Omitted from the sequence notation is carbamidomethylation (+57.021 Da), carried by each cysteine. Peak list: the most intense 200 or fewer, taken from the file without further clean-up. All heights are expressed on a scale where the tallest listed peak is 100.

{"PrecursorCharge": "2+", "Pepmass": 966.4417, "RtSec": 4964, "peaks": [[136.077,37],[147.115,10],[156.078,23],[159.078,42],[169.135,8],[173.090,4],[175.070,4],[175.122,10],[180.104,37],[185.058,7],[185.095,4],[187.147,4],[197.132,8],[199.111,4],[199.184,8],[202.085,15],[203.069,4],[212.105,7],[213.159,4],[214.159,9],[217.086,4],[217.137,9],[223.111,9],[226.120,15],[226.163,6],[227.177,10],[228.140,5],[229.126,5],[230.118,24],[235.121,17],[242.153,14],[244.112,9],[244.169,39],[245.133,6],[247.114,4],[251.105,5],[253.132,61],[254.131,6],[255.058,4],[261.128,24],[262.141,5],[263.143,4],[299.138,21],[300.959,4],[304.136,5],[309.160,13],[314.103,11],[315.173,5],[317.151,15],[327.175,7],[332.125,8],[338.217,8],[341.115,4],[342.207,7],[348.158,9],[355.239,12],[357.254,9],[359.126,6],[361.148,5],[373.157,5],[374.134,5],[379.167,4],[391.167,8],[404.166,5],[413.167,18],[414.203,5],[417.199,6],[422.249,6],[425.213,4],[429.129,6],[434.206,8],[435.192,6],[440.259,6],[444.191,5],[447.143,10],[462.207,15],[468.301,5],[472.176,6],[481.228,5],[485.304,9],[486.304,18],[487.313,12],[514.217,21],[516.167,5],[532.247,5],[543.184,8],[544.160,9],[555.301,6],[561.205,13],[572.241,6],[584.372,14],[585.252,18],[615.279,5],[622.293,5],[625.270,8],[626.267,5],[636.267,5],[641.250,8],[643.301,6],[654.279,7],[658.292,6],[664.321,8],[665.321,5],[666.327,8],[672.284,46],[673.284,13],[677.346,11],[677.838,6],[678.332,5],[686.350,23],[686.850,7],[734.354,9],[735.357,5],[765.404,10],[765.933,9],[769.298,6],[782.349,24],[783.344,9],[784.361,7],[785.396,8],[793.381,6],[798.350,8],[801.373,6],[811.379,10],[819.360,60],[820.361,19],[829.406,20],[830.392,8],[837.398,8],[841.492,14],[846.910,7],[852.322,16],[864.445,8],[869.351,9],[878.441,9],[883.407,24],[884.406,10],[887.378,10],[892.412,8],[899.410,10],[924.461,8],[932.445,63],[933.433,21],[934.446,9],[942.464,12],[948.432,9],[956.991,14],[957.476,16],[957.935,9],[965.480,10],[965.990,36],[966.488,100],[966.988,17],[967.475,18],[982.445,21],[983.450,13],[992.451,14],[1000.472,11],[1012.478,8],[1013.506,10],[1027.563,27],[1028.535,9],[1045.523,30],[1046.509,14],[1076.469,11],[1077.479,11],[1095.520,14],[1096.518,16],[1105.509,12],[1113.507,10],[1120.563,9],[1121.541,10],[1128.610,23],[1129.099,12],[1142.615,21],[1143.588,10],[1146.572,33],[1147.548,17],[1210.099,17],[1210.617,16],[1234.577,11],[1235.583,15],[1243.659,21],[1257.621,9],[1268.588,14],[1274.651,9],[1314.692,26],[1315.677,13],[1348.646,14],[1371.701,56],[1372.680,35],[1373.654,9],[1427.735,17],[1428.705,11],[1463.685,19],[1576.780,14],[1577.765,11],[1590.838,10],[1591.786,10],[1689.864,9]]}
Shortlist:
#1 DSEDNPQTLLFSATCPH [99%]
Monoisotopic mass: 1930.8367 Da; Error: +16.6 ppm; Matched intensity: 27%; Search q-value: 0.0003; Specificity: one end was not made by the enzyme; Order taken from the database: D1-S2, E3-D4
Fragment matches:
| m/z | ion |
|---|---|
| 156.078 | y1 |
| 175.070 | a2 |
| 185.058 | b2-H2O |
| 203.069 | b2 |
| 235.121 | y2-H2O |
| 253.132 | y2 |
| 314.103 | b3-H2O |
| 341.115 | internal EDN-H2O |
| 359.126 | internal EDN |
| 413.167 | y3 |
| 429.129 | b4-H2O |
| 440.259 | internal PQTL |
| 447.143 | b4 |
| 514.217 | y4 |
| 543.184 | b5-H2O |
| 544.160 | b5-NH3 |
| 585.252 | y5 |
| 654.279 | y6-H2O |
| 672.284 | y6 |
| 673.284 | y6 13C |
| 677.346 | y12-H2O 2+ |
| 677.838 | y12-NH3 2+ |
| 686.350 | y12 2+ |
| 686.850 | y12 2+ 13C |
| 734.354 | y13-H2O 2+ |
| 819.360 | y7 |
| 820.361 | y7 13C |
| 869.351 | b8-H2O |
| 932.445 | y8 |
| 957.935 | precursor-NH3 2+ |
| 1045.523 | y9 |
| 1095.520 | b10-H2O |
| 1096.518 | b10-H2O 13C |
| 1113.507 | b10 |
| 1146.572 | y10 |
| 1257.621 | y11-NH3 |
| 1274.651 | y11 |
| 1371.701 | y12 |

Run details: The sample was prepared from Homo sapiens. Conditions of this sample: strain: HK-2; material: cells; treatment: sodium oxalate. The digesting enzyme was trypsin. Peptides were fragmented with HCD and the spectra were recorded on Q Exactive.